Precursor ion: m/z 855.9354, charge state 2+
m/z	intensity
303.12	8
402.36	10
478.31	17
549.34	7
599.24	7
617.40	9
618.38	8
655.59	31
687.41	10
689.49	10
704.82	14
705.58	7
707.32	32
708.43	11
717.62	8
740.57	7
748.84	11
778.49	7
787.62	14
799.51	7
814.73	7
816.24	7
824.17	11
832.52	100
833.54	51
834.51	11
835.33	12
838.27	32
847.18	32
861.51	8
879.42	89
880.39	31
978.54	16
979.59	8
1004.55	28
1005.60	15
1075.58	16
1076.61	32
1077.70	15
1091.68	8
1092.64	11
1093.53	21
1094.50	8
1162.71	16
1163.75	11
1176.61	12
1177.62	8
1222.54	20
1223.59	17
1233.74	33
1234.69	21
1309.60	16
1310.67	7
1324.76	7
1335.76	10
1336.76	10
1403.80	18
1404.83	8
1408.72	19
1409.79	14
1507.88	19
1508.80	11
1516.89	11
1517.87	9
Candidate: HGLGIGGDGDPWFVVGK (confidence 99%)
Chemical formula: C79H115N21O22
Monoisotopic mass: 1709.8526 Da
Matched intensity: 67%
Bond coverage: 11 of 16
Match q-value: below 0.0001
Protein: tRNA-specific 2-thiouridylase MnmA (mnmA, A6QHG3)
Protein's organism: Staphylococcus aureus
Peak identities: 303.12 is y3, 402.36 is y4, 478.31 is b5, 549.34 is y5, 617.40 is y12(2+), 655.59 is b13(2+), 707.32 is b8, 708.43 is b8 iso1, 778.49 is y16-18(2+), 787.62 is y16(2+), 832.52 is y7, 833.54 is y7 iso1, 847.18 is precursor-18(2+), 861.51 is b10-18, 879.42 is b10, 880.39 is b10 iso1, 1004.55 is y9, 1005.60 is y9 iso1, 1162.71 is b12, 1163.75 is b12 iso1, 1176.61 is y11, 1177.62 is y11 iso1, 1233.74 is y12, 1234.69 is y12 iso1, 1309.60 is b13, 1310.67 is b13 iso1, 1403.80 is y14, 1404.83 is y14 iso1, 1408.72 is b14, 1409.79 is b14 iso1, 1507.88 is b15, 1508.80 is b15 iso1, 1516.89 is y15, 1517.87 is y15 iso1

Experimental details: Organism(s): Staphylococcus aureus subsp. aureus str. Newman. Cleaved with trypsin. Dissociation method: CID. MS2 resolution: low (0.5 m/z tolerance).